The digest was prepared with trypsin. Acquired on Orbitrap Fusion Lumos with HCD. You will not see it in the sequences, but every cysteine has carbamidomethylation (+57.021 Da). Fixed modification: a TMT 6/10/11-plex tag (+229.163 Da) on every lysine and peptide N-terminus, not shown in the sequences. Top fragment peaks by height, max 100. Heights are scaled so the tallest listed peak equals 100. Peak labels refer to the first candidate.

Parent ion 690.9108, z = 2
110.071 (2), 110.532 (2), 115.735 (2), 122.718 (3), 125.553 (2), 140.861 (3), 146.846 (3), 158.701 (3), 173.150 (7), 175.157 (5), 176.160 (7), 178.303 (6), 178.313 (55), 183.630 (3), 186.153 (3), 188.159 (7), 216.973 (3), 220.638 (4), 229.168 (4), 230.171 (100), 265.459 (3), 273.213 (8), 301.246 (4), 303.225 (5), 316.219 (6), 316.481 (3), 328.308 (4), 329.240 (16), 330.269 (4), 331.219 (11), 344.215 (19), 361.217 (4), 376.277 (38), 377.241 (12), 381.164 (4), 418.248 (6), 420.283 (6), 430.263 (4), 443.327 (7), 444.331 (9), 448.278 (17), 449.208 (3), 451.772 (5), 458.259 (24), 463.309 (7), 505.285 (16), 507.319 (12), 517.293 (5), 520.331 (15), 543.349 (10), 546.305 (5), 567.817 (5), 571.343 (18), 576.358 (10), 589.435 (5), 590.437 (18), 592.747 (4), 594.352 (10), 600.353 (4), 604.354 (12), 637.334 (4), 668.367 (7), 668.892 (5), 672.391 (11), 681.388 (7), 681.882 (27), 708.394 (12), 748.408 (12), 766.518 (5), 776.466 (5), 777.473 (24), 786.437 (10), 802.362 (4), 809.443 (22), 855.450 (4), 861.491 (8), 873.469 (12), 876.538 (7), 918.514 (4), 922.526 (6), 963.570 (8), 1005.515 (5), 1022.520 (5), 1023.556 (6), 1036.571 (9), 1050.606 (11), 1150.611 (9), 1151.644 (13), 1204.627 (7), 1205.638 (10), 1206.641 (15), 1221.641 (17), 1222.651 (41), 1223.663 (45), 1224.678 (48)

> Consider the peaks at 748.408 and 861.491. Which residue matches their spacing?
They sit 113.083 apart, and that matches leucine or isoleucine (L/I) (residue mass 113.084).

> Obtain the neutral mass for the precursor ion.
Computed: 1379.807 Da. Method: (m/z − 1.00728) × 2.

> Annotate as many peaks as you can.
376.277: y1, 463.309: y2, 520.331: y3, 777.473: y6, 876.538: y7, 963.570: y8, 1050.606: y9, 331.219: b1, 418.248: b2, 505.285: b3, 604.354: b4, 748.408: b6, 861.491: b7, 918.514: b8, 430.263: y7-17^2+, 517.293: y9-17^2+, 303.225: a1, 576.358: a4, 230.171: intact tag

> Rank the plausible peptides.
1. TSSVSGLGSK, probability 99%
Looks chimeric with: NNLTNSMK/2 at m/z 690.39, with 458.259: b2, 507.319: y2, 571.343: b3, 594.352: y3, 672.391: b4, 708.394: y4, 786.437: b5, 809.443: y5, 873.469: b6, 922.526: y6, 1036.571: y7